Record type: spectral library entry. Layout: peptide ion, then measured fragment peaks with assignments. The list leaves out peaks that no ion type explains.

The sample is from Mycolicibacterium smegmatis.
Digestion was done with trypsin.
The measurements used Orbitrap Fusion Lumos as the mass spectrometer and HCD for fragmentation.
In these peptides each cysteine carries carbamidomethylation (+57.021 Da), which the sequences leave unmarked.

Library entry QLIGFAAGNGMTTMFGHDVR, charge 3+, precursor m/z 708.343
175.118 15 y1
214.154 81 a2
224.138 22 b2-H2O
242.149 52 b2
274.186 100 y2
276.133 14 int(GFA)
338.206 34 b3-NH3
355.233 24 b3
389.214 20 y3
395.228 44 b4-NH3
526.272 15 y4
542.295 14 b5-NH3
583.292 56 y5
711.813 28 y13++
730.360 56 y6
747.331 33 y14++
782.850 47 y15++
861.399 38 y7
876.388 15 y17-NH3++
884.893 35 y17++
911.469 24 b10-H2O
941.436 16 y18++
941.939 31 y18++ M+1
962.447 51 y8
1063.494 77 y9
1194.537 13 y10
1251.549 17 y11
1422.624 17 y13
Posterior probability: 99%

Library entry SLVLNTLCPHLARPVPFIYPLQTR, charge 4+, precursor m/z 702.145
173.128 76 a2
175.119 3 y1
183.111 2 b2-H2O
185.164 15 int(LV-CO)
201.122 47 b2
213.159 8 int(LV)
216.097 5 int(NT)
228.133 4 int(LN)
300.190 25 b3
311.170 8 int(LNT-H2O)
329.180 9 int(LNT)
389.215 4 y6++
428.248 5 int(VLNT)
489.211 3 int(NTLC)
567.817 5 y9++
603.346 9 y15+++
614.359 21 y5
689.040 8 y17+++
777.421 13 y6
798.431 25 y20+++
836.126 17 y21+++
836.463 38 b15++
904.515 6 y15++
953.041 100 y16++
1033.057 39 y17++
1089.600 17 y18++
1134.625 14 y9
1140.122 9 y19++
1197.143 9 y20++
1330.741 3 y11
Posterior probability: 99%

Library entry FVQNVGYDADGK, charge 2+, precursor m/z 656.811
120.080 31 F immonium
129.102 8 y1-H2O
136.075 4 Y immonium
147.112 5 y1
186.123 6 y2-H2O
204.133 30 y2
219.148 82 a2
243.107 13 int(QN)
247.143 27 b2
319.160 11 y3
342.176 9 int(VQN)
375.202 15 b3
390.197 18 y4
412.692 4 y8++
441.243 4 int(VQNV)
472.216 9 b4-NH3
489.244 10 b4
505.223 22 y5
524.736 36 y10-H2O++
571.286 6 b5-NH3
588.311 9 b5
668.285 13 y6
725.306 100 y7
824.374 25 y8
921.388 5 y9-NH3
938.416 31 y9
1048.467 4 y10-H2O
1049.452 20 y10-NH3
1066.473 14 y10
Posterior probability: 99%

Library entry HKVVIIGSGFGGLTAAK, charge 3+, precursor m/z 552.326
147.112 17 y1
201.123 29 y2-NH3
218.149 19 y2
289.193 12 b5++
382.718 10 y8++
390.234 12 y4
464.298 14 b4
474.249 17 y11-H2O++
560.340 20 y6
577.380 43 b5
617.359 100 y7
690.464 13 b6
764.427 27 y8
821.449 36 y9
908.481 16 y10
947.491 14 y11-H2O
965.502 60 y11
Posterior probability: 99%